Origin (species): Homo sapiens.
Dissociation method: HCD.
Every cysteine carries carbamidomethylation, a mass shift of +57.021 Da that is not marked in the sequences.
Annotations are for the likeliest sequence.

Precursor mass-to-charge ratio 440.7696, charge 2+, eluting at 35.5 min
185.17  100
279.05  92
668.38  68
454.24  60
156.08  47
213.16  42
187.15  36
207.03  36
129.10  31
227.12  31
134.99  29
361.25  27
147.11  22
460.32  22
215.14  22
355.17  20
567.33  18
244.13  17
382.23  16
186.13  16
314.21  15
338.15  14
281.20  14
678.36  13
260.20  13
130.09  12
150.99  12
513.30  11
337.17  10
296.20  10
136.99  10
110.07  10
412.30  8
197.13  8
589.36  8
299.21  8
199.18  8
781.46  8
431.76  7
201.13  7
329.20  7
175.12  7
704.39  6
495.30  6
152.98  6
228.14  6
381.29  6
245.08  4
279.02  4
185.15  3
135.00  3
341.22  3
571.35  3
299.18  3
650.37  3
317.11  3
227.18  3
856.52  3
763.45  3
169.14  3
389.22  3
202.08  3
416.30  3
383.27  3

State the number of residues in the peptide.
Length: 8 residues.

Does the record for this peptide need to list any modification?
No.

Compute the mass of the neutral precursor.
First m/z − 1.00728, then × 2: 879.525 Da.

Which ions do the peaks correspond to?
[(156.08, "y1 +H"), (227.12, "y2 +A"), (355.17, "y3 +Q"), (454.24, "y4 +V"), (567.33, "y5 +I"), (668.38, "y6 +T"), (781.46, "y7 +L"), (213.16, "b2 +VL"), (314.21, "b3 +T"), (337.17, "y3-H2O"), (338.15, "y3-NH3"), (650.37, "y6-H2O"), (763.45, "y7-H2O"), (382.23, "y7-H2O++"), (296.20, "b3-H2O"), (185.17, "a2"), (431.76, "parent-H2O++"), (187.15, "int. LT-CO"), (197.13, "int. LT-H2O"), (215.14, "int. LT"), (228.14, "int. VQ"), (341.22, "int. IVQ"), (110.07, "immonium H")]

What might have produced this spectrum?
VLTIVQAH
How sure: 99%

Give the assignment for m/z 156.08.
m/z: 156.08 | Ion: y1 | Description: the last residue (H), charge 1+

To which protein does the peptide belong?
General transcription and DNA repair factor IIH helicase/translocase subunit XPB (ERCC3, P19447), residues 454 to 461.

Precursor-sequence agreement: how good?
The m/z calculates to 440.7662, so the error is +7.8 ppm.